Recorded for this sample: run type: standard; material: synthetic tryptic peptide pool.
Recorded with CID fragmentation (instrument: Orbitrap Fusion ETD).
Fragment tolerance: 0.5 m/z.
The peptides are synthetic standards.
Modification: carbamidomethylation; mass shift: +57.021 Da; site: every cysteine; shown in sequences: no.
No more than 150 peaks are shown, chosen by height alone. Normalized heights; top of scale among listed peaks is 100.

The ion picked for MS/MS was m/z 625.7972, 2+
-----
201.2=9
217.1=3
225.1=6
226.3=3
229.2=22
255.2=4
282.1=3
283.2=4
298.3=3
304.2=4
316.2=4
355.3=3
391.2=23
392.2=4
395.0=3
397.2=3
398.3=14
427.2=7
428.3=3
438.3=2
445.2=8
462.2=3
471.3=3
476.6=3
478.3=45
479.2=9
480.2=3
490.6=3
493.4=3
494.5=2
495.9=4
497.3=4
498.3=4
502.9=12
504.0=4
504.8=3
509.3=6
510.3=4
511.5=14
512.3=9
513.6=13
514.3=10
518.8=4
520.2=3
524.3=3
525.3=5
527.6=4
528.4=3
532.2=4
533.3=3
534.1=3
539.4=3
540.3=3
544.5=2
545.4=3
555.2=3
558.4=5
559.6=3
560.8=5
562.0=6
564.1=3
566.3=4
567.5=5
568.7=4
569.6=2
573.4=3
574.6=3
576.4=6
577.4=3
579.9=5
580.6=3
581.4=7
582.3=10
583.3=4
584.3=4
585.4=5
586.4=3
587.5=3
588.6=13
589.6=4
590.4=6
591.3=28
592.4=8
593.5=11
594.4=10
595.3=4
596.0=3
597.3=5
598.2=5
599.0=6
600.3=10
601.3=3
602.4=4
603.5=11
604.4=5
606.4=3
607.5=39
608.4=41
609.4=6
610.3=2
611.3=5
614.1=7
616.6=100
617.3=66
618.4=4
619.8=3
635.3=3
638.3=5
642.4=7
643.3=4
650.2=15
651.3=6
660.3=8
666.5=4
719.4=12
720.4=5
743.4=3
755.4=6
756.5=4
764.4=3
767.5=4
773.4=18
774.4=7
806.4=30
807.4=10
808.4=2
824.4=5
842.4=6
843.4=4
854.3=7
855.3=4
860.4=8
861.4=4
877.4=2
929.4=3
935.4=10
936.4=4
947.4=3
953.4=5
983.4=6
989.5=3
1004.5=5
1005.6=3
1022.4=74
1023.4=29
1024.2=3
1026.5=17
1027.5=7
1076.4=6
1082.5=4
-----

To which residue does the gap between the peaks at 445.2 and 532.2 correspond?
Taking the difference yields 87.0, in agreement with serine (S), residue mass 87.0.

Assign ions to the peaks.
304.2 is y2 | 391.2 is y3 | 478.3 is y4 | 591.3 is y5 | 719.4 is y6 | 806.4 is y7 | 935.4 is y8 | 1022.4 is y9 | 229.2 is b2 | 316.2 is b3 | 445.2 is b4 | 532.2 is b5 | 660.3 is b6 | 773.4 is b7 | 860.4 is b8 | 947.4 is b9 | 1076.4 is b10 | 573.4 is y5-H2O | 1004.5 is y9-H2O | 502.9 is y9-H2O^2 | 427.2 is b4-H2O | 514.3 is b5-H2O | 842.4 is b8-H2O | 929.4 is b9-H2O | 201.2 is a2 | 616.6 is parent-H2O^2 | 392.2 is y3+i | 428.3 is b4-H2O+i | 479.2 is y4+i | 592.4 is y5+i | 720.4 is y6+i | 774.4 is b7+i | 807.4 is y7+i | 861.4 is b8+i | 936.4 is y8+i | 1023.4 is y9+i

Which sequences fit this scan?
1. VESESQLSSER: 99%